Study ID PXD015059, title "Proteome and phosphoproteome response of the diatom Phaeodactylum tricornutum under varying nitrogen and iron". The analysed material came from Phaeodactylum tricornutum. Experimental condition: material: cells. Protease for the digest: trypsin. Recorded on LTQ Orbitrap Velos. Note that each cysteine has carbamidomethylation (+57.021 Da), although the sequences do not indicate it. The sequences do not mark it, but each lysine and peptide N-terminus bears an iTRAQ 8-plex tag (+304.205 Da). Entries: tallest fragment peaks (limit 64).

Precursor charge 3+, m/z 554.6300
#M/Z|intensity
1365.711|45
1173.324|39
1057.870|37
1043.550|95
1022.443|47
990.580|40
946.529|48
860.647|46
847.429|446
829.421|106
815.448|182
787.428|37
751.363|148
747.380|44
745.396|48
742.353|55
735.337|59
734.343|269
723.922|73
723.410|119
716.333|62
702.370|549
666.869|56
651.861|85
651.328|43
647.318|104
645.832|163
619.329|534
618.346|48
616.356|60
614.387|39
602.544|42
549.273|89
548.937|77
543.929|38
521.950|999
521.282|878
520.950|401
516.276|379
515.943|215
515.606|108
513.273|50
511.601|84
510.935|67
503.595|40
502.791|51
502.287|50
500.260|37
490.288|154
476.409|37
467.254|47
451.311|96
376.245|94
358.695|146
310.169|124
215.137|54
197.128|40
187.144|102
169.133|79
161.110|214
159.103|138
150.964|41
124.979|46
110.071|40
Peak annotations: 376.25 -> b1, 490.29 -> b2, 513.27 -> y9-H2O^2+, 619.33 -> b3, 647.32 -> y5, 716.33 -> y6-H2O, 734.34 -> y6, 815.45 -> b5, 829.42 -> y7-H2O, 847.43 -> y7, 1043.55 -> y9
Call: ANEPVLSM(ox)RPID (99%)
Mods: oxidation on M8; Chemical formula: C64[13C]7H120N19[15N]O23S; Precursor error: -4.8 ppm; Explained intensity: 24%; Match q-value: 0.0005; Protein: Photosystem II CP43 reaction center protein (psbC, A0A6B9XQU0); Protein positions: 460-471